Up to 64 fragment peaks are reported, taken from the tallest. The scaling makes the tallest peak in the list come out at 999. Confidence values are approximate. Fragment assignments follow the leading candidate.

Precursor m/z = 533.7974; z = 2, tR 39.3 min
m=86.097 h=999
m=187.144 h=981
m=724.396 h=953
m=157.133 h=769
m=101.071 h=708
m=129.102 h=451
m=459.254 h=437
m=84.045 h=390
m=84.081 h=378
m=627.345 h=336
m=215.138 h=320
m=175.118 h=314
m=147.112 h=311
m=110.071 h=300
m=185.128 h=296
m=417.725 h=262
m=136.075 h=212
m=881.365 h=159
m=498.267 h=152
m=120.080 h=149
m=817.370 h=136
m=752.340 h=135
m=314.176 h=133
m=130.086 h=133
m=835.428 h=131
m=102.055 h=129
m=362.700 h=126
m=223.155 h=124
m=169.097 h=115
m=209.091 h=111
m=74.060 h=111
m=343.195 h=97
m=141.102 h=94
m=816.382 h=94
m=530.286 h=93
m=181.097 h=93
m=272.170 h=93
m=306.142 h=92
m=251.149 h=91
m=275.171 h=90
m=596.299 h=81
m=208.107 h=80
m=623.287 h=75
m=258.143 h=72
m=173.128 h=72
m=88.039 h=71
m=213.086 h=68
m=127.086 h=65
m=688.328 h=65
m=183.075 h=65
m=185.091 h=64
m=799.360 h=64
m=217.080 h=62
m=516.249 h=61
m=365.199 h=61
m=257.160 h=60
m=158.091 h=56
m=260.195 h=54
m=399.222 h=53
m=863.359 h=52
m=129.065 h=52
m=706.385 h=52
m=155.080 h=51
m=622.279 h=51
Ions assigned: 74.060 [a1], 84.045 [imm. Q-NH3], 84.081 [imm. K-NH3], 86.097 [imm. L/I], 101.071 [imm. Q], 129.102 [y1-H2O], 130.086 [y1-NH3], 141.102 [internal-PA-CO], 147.112 [y1], 169.097 [internal-PA], 185.091 [internal-PS], 187.144 [a2], 215.138 [b2], 257.160 [y2-H2O], 258.143 [y2-NH3], 275.171 [y2], 314.176 [y6^2], 343.195 [b3], 362.700 [y7^2], 417.725 [y8-H2O^2], 459.254 [y4], 530.286 [y5], 627.345 [y6], 706.385 [y7-H2O], 724.396 [y7], 835.428 [y8-NH3]
Best hit: TIQPPAPSQK (confidence 99%)
Molecular formula: C47H79N13O15; Monoisotopic mass: 1065.5819 Da; Explained intensity: 63%; Cleavages seen: 7 of 9; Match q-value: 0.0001; Source protein: Specifically androgen-regulated gene protein (Sarg, Q8BI29); Residues whose order the peaks leave open: T1-I2, P7-S8

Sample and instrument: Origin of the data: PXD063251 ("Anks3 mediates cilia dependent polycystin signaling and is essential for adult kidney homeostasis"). The material is from Mus musculus. Experimental condition: strain: Pkd1 flox/flox; Pax8rtTA; TetOCre; material: primary kidney cell culture; extract: anti-Anks3 immunoprecipitate, 75 kDa gel band. Digestion of the proteins employed trypsin. Instrument of acquisition: Q Exactive Plus.